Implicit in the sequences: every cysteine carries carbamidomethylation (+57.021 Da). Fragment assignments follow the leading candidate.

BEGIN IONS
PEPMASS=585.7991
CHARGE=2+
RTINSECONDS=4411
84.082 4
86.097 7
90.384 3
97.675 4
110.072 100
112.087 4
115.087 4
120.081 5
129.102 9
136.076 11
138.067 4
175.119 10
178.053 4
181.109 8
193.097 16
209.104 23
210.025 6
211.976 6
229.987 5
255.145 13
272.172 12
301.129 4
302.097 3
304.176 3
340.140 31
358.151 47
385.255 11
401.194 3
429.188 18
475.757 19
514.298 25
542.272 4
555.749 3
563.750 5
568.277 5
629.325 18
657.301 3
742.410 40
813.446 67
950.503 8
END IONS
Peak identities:
175.119 y1
272.172 y2
385.255 y3
514.298 y4
629.325 y5
742.410 y6
813.446 y7
950.503 y8
475.757 y8^2
358.151 b3
429.188 b4
542.272 b5
657.301 b6
255.145 y2-17
340.140 b3-18
193.097 a2
401.194 a4
181.109 int(HA-28)
209.104 int(HA)
301.129 int(YH)
86.097 immonium L/I
110.072 immonium H
112.087 immonium R-17
136.076 immonium Y
Plausible peptides:
  GYHALDELPR (confidence 0.99)
Chemical formula: C52H79N15O16
Mass error: +0.6 ppm
Bonds covered: 8 of 9
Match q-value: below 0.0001

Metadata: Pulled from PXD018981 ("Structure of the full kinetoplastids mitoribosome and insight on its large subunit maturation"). Species in the dataset: Leishmania tarentolae and Trypanosoma cruzi cruzi. Digestion protease: trypsin. Run on Q Exactive, fragmented with HCD.